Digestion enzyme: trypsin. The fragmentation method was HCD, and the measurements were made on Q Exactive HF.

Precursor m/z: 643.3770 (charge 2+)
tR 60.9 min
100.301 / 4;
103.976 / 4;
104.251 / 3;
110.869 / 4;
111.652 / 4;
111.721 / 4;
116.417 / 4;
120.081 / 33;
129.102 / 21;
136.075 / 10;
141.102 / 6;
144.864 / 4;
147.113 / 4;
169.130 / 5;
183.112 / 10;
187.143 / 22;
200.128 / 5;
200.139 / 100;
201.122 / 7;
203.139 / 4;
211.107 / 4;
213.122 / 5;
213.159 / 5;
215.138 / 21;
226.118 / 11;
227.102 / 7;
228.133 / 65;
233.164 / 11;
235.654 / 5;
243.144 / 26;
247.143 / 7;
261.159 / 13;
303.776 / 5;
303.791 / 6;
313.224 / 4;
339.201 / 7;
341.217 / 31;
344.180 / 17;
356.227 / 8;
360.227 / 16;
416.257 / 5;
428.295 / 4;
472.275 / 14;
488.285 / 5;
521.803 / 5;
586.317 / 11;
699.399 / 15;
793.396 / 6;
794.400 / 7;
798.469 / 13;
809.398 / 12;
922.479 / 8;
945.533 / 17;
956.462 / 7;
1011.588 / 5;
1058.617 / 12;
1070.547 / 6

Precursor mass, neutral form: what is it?
In daltons, 1284.739, from (m/z − 1.00728) × 2.

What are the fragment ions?
y3+ at 344.180, y4+ at 472.275, y5+ at 586.317, y6+ at 699.399, y7+ at 798.469, y8+ at 945.533, y9+ at 1058.617, b2+ at 228.133, b3+ at 341.217, b4+ at 488.285, b2-NH3+ at 211.107, a2+ at 200.139, a3+ at 313.224, internal VI at 213.159, internal PE at 227.102, internal LF-CO at 233.164, internal NK at 243.144, internal FV at 247.143, internal LF at 261.159, internal INK at 356.227, internal LFV at 360.227, immonium F at 120.081

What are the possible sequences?
NILFVINKPEV
Match probability: 0.99

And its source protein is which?
Nascent polypeptide-associated complex subunit alpha-like (LOC116299275, A0A6P8ICY4, Actinia tenebrosa), residues 96 to 106.